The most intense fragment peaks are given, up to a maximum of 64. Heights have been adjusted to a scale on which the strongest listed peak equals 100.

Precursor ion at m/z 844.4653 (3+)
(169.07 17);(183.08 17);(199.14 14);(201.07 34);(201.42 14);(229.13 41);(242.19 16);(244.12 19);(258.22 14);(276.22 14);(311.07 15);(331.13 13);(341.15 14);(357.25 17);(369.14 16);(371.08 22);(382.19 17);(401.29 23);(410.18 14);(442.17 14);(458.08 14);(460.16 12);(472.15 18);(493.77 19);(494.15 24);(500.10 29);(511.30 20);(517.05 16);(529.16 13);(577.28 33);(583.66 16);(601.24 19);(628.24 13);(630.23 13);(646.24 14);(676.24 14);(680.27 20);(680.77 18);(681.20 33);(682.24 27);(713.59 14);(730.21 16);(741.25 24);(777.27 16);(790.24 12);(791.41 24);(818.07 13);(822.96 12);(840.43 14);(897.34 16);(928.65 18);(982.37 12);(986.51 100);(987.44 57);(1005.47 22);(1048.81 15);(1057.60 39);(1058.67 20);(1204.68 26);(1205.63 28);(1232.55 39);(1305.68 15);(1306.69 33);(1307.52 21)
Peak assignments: {"y5": 577.28, "y9": 986.51, "y9^2+": 493.77, "y10 +A": 1057.60, "y11 +F": 1204.68, "y12 +T": 1305.68, "y15^2+ +MVV": 818.07, "b2 +VE": 229.13, "b8": 840.43, "b18^2+": 928.65, "y3-H2O": 357.25, "b4-H2O": 369.14, "a2": 201.07, "y9 isotope": 987.44, "y10 isotope": 1058.67}
Interpretation: VETGVLKP[+15.9949]GMVVTFAPVNVTTEVK, less likely; or VETGVLKPGM[+15.9949]VVTFAPVNVTTEVK, less likely
Measured neutral mass: 2530.374 Da

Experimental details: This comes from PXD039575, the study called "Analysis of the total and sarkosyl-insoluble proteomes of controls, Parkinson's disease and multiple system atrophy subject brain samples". Species of origin: Homo sapiens. Recorded for this sample: material: post-mortem brain tissue. Digested with trypsin. Instrument used: Orbitrap Fusion Lumos. Fragmentation used: HCD. Expect fragment mass errors of up to 0.5 m/z.